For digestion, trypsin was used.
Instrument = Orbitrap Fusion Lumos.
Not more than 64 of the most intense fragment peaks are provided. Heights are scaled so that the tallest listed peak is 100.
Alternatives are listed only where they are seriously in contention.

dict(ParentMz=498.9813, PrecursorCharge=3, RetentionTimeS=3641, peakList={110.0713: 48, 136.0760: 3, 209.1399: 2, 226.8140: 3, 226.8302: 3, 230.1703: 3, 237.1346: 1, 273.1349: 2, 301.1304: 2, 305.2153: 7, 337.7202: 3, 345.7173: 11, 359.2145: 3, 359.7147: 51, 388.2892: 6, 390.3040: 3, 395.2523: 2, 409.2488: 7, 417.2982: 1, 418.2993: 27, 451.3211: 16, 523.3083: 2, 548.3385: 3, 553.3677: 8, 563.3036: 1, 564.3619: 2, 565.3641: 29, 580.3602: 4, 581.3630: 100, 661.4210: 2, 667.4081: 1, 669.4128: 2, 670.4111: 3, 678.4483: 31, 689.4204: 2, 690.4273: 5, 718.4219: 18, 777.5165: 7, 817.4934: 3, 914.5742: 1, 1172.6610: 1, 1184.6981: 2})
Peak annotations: 110.0713: immonium H | 136.0760: immonium Y | 209.1399: HV-CO internal | 237.1346: HV internal | 273.1349: YH-CO internal | 301.1304: YH internal | 305.2153: whole tag | 359.7147: b3 2+ | 390.3040: a1 | 409.2488: b4 2+ | 418.2993: b1 | 451.3211: y1 | 548.3385: y2-NH3 | 553.3677: a2 | 565.3641: y2 | 581.3630: b2 | 661.4210: y3-NH3 | 678.4483: y3 | 690.4273: a3 | 718.4219: b3 | 777.5165: y4 | 817.4934: b4 | 914.5742: y5
Suggested sequence: (+304.21)-LYHVLNK(+304.21)
How sure: 0.99
PTMs: a TMTpro tag on the N-terminus and a TMTpro tag on K7
Elemental formula: C58[13C]14H117N13[15N]4O16
Share of listed intensity explained: 87%
Backbone bonds with an ion: 6 of 6
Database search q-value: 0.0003
Order not fixed by the main ion series: none